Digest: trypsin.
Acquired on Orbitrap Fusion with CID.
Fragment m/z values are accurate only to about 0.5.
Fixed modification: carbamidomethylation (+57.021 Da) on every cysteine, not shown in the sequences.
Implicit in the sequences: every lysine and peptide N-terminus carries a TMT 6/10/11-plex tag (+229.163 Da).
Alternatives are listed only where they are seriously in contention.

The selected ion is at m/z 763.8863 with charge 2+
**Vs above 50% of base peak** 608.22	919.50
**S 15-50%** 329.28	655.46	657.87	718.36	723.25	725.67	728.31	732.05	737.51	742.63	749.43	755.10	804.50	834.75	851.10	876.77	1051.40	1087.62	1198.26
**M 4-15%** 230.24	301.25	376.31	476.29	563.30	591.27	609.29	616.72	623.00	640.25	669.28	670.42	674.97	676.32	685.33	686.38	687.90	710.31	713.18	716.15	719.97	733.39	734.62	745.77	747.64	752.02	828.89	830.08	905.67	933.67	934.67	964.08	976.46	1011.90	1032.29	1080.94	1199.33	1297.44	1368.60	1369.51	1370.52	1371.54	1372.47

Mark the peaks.
m/z 301.25: a1
m/z 329.28: b1
m/z 476.29: b2
m/z 563.30: b3
m/z 608.22: y4
m/z 609.29: y4 13C
m/z 676.32: b4
m/z 723.25: y5
m/z 755.10: precursor-H2O^2
m/z 804.50: b5
m/z 851.10: y6
m/z 919.50: b6
m/z 1051.40: y8
m/z 1198.26: y9
m/z 1199.33: y9 13C

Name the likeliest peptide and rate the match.
#1 VFSLQDLCCR, probability 0.99

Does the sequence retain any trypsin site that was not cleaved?
Zero.

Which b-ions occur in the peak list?
b1, b2, b3, b4, b5 and b6.

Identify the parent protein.
Ras-related protein Rab-40C (RAB40C, Q96S21), residues 189 to 198.

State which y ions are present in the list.
y4, y5, y6, y8 and y9.